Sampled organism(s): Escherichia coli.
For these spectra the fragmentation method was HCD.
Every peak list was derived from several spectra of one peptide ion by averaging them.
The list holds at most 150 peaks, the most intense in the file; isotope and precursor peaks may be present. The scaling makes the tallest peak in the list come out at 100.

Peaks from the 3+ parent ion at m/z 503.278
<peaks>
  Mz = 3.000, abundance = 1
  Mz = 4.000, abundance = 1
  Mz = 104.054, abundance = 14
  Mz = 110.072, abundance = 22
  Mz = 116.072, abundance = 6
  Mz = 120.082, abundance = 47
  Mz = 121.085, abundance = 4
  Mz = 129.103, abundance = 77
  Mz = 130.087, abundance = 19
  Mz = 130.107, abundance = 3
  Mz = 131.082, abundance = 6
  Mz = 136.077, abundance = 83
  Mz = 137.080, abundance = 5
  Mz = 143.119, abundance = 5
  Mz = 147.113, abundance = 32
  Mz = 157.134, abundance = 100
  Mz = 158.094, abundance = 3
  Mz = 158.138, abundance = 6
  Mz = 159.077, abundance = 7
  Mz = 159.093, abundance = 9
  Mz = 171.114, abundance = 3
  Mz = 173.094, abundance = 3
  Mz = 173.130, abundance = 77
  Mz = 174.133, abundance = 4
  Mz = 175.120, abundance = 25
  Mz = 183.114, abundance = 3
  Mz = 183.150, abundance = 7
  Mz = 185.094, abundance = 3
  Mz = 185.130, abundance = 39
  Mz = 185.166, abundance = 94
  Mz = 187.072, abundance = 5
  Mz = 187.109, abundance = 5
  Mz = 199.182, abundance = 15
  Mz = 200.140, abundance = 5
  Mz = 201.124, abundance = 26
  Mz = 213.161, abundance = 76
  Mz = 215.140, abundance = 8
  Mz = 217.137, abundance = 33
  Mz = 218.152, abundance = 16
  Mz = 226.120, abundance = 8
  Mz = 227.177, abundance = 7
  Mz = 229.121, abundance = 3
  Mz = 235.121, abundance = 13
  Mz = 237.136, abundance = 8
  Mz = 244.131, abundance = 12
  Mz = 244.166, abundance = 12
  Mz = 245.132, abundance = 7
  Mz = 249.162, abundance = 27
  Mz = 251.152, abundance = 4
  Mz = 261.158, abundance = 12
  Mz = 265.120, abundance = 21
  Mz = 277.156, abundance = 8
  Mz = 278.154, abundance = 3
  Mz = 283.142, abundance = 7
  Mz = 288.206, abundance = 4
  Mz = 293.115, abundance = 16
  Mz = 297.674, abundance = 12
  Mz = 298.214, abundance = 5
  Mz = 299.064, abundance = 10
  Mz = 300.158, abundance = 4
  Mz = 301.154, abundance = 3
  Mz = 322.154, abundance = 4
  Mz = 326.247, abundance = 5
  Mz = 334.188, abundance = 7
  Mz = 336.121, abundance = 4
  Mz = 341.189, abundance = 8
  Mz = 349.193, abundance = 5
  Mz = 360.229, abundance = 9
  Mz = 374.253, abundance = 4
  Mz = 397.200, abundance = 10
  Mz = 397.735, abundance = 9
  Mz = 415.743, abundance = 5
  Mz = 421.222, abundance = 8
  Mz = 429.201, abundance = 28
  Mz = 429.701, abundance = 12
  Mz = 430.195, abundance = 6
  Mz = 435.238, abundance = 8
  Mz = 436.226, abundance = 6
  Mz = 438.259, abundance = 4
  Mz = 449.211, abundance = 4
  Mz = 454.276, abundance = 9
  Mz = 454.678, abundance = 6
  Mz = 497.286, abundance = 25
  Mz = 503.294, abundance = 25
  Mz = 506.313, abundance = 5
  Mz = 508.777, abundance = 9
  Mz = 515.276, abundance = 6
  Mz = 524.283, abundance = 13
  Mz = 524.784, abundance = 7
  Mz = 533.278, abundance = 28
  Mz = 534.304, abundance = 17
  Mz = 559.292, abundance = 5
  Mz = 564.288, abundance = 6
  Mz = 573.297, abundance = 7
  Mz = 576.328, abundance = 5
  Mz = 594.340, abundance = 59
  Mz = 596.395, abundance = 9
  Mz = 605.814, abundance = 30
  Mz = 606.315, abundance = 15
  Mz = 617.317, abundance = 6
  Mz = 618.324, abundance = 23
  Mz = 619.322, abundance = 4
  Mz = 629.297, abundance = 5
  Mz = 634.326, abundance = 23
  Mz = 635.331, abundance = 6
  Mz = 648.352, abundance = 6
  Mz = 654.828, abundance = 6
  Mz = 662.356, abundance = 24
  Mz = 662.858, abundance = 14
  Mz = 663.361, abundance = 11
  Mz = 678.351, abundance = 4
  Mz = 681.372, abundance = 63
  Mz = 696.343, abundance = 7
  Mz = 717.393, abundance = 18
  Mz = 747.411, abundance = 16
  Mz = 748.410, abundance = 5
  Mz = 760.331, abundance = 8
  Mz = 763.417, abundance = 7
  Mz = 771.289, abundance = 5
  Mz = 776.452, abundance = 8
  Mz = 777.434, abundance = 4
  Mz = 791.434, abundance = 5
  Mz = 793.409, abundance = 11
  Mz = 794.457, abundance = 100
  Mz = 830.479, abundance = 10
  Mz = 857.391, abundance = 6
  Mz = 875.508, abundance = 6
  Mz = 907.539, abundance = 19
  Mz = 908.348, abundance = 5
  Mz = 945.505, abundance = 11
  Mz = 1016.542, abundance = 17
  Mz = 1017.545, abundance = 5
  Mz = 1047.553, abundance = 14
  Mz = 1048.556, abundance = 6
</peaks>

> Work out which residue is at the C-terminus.
The residue is lysine (K).

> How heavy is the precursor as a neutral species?
1506.812 Da [(m/z − 1.00728) × 3].

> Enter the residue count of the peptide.
14 residues.

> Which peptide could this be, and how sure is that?
AILYGDKITPSMAK
Conf.: 99%

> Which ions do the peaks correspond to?
ion	m/z
a2	157.134
Y immonium	136.077
y1-H2O	129.103
b2	185.130
y1	147.113
y11 2+	605.814
y5	533.278
y2-NH3	201.124
y12 2+	662.356
y6	634.326
y1-NH3	130.087
y7	747.411
y2	218.152
y11 2+ isotope	606.315
M immonium	104.054
y12 2+ isotope	662.858
y10	1047.553
y10 2+	524.283
y12 2+ 2nd isotope	663.361
y10 2+ isotope	524.784
y10 isotope	1048.556
y6 isotope	635.331
y4	436.226
y8	875.508
a2 isotope	158.138
b3	298.214
Y immonium isotope	137.080
y2-H2O	200.140
y3	349.193
y7 isotope	748.410
internal LYGD	449.211
internal YGD	336.121
y8 2+	438.259
internal GDK	301.154
y1-H2O isotope	130.107

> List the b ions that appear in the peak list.
b2 and b3.